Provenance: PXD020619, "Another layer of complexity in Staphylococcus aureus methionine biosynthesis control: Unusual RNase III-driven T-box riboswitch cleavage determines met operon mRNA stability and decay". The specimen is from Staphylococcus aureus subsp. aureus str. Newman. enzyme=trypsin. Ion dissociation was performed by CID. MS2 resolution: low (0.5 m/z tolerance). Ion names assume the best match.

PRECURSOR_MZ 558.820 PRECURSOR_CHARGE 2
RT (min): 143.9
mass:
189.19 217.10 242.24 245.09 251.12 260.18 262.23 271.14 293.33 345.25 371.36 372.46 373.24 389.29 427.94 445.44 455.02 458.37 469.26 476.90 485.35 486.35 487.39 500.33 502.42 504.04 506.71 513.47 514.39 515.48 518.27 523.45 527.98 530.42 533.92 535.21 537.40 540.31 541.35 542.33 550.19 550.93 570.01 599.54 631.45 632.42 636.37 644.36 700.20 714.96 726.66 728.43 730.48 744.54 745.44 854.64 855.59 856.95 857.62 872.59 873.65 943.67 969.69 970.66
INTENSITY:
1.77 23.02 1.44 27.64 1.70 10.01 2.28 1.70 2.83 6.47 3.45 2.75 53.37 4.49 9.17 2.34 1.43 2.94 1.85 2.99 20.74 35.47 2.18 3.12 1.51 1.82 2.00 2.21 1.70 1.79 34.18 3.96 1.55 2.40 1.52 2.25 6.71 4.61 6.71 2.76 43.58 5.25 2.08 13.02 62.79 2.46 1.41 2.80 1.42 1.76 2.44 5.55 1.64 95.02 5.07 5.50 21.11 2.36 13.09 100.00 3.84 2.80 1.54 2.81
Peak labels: 260.18 y2, 389.29 y3, 518.27 y4, 631.45 y5, 744.54 y6, 872.59 y7, 943.67 y8, 245.09 b2, 373.24 b3, 486.35 b4, 599.54 b5, 728.43 b6, 857.62 b7, 970.66 b8, 371.36 y3-18, 500.33 y4-18, 854.64 y7-18, 855.59 y7-17, 427.94 y7-18^2+, 217.10 a2, 345.25 a3, 458.37 a4, 550.19 precursor-18^2+, 487.39 b4 iso1, 632.42 y5 iso1, 745.44 y6 iso1, 873.65 y7 iso1
Candidate sequences:
  [Delta:H(2)C(2)]-FAQLLEEIK (confidence 90%)
PTMs: an acetaldehyde adduct on the N-terminus | Bond coverage: 8 of 8 | Taxon: Staphylococcus aureus | Measured neutral mass: 1115.625 Da | Residues the ladder does not order: none